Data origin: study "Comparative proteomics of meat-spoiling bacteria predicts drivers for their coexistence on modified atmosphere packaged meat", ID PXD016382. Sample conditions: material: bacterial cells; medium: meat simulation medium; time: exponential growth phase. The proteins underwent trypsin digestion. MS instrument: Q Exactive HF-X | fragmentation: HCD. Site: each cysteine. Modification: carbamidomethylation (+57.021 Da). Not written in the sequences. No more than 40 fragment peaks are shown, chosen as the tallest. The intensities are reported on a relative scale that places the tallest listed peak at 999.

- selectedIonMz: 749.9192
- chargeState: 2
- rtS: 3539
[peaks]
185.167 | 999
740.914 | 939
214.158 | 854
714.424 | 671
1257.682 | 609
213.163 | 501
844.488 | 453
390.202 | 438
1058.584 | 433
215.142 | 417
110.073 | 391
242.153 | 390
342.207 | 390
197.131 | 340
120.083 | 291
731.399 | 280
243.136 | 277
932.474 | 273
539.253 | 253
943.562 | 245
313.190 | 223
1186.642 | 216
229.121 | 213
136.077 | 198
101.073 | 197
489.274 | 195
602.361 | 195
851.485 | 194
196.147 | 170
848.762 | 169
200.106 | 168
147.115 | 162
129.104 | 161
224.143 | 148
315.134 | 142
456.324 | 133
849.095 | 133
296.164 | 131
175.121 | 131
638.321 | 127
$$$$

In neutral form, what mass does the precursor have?
First m/z − 1.00728, then × 2: 1497.824 Da.

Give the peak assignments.
147.115: y_1 +K, 390.202: y_4 +GGE, 489.274: y_5 +V, 602.361: y_6 +L, 731.399: y_7 +E, 844.488: y_8 +L, 943.562: y_9 +V, 1058.584: y_10 +D, 1186.642: y_11 +Q, 1257.682: y_12 +A, 242.153: b_2 +QI, 313.190: b_3 +A, 129.104: y_1-18, 224.143: b_2-18, 296.164: b_3-17, 539.253: b_5-17, 638.321: b_6-17, 101.073: a_1, 214.158: a_2, 740.914: prec-18^2, 185.167: internal VL-28, 200.106: internal AQ, 213.163: internal VL, 215.142: internal LE-28, 243.136: internal LE, 315.134: internal AQD, 342.207: internal VLE

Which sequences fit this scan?
QIAQDVLELVGGEK (confident, 99%)